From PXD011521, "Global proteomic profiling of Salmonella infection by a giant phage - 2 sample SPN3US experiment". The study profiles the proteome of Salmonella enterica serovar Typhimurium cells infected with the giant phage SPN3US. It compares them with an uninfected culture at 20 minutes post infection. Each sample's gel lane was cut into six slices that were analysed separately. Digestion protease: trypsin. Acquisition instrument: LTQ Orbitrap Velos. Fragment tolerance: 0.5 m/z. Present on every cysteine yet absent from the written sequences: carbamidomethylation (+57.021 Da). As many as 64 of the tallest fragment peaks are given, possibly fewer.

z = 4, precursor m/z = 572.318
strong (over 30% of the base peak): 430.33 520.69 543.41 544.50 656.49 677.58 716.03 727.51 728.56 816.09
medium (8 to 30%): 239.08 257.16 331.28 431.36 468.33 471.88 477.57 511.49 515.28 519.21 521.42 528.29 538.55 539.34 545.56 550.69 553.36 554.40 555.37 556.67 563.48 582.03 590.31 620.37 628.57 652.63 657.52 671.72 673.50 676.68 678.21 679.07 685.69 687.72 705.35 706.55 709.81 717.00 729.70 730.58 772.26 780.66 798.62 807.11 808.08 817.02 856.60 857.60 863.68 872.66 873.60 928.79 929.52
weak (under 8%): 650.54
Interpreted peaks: 727.51 -> y7, 543.41 -> y5, 520.69 -> b13+++, 430.33 -> y4, 716.03 -> b12++, 816.09 -> b14++, 656.49 -> y6, 677.58 -> y18+++, 728.56 -> y7 iso1, 872.66 -> b15++, 590.31 -> b5, 657.52 -> y6 iso1, 856.60 -> y8, 431.36 -> y4 iso1, 331.28 -> y3, 780.66 -> b13++, 257.16 -> b2, 519.21 -> b4, 857.60 -> y8 iso1, 705.35 -> b6, 239.08 -> b2-H2O, 650.54 -> b11-H2O++
Peptide: (+42.01)-VDFDADKLKENLEALLVALK, moderate, 75%
Observed mass: 2285.243 Da